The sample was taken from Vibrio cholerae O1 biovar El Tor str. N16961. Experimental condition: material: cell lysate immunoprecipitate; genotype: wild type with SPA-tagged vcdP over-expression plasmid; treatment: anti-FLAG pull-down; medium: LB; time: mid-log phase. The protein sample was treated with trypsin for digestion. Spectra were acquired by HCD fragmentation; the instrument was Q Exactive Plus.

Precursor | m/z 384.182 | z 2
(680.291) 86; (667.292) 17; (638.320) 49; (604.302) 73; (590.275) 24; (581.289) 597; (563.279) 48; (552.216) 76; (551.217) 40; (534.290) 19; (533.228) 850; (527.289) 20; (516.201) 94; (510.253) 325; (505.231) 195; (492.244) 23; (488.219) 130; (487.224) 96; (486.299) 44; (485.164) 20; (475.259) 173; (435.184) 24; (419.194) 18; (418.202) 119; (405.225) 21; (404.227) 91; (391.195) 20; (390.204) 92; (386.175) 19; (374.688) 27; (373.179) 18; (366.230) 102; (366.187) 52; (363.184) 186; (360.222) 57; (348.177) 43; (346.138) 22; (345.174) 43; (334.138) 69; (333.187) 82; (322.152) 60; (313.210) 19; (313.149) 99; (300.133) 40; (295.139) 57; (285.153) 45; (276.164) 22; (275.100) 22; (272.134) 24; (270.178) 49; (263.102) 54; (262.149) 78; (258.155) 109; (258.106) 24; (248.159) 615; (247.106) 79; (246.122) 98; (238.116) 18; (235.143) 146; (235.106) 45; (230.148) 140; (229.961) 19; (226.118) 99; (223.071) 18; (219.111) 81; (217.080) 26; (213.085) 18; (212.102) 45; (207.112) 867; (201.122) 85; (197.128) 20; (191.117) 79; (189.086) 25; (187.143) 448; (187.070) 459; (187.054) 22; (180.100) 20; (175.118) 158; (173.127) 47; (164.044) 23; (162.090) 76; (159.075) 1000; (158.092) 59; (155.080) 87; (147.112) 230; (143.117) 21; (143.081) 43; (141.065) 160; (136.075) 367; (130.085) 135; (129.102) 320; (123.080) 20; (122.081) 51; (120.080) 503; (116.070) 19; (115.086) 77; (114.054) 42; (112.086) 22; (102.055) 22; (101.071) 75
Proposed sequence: DAAFDTK (99%)
Elemental formula: C33H50N8O13 | Theoretical neutral mass: 766.3497 Da | Intensity explained: 40% | Backbone bonds with an ion: 5 of 6 | Protein match: Negative modulator of initiation of replication (seqA, Q9KQA4) | Protein positions: 56-62
Peak annotations: imm F (120.080), y1-18 (129.102), y1-17 (130.085), y1 (147.112), a2 (159.075), b2 (187.070), y2-18 (230.148), y2 (248.159), b3 (258.106), internal AFD (334.138), y3-18 (345.174), y3 (363.184), internal AFDT (435.184), y4-18 (492.244), y4 (510.253), y5-18 (563.279), y5 (581.289)